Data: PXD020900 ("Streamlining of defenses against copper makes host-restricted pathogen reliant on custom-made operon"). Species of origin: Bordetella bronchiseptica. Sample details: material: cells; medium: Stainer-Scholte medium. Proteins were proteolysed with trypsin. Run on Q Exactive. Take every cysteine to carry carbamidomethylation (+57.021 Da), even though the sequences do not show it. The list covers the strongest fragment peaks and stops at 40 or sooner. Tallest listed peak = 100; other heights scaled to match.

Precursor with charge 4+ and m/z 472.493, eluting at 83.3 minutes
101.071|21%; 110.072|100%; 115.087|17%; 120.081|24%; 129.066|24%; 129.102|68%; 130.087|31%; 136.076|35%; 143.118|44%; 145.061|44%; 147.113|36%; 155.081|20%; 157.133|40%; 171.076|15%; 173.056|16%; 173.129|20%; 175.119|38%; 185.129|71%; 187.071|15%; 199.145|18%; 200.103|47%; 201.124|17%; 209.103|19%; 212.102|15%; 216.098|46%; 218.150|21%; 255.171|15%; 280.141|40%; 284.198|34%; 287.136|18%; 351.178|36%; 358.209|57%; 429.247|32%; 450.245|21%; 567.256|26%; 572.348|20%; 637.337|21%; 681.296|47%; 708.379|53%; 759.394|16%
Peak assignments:
y1+	147.113
y3+	358.209
y4+	429.247
y6+	637.337
y7+	708.379
b2+	173.056
b6+	567.256
b7+	681.296
y1-H2O+	129.102
y1-NH3+	130.087
a2+	145.061
internal GAA	200.103
internal GGT	216.098
internal AAH	280.141
internal SGAA	287.136
internal HVN	351.178
immonium H	110.072
Plausible peptides:
* DGGTHVNISGAAVAAHAPNK - 90%
Modifications: none | Formula: C79H127N27O27 | Monoisotopic mass: 1885.9395 Da | Cleavages seen: 8 of 19 | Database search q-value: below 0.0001 | Species: Bordetella bronchiseptica | Precursor neutral mass: 1885.943 Da | Residues the ladder does not order: D1-G2, G3-V6, I8-V13, A15-H16, P18-N19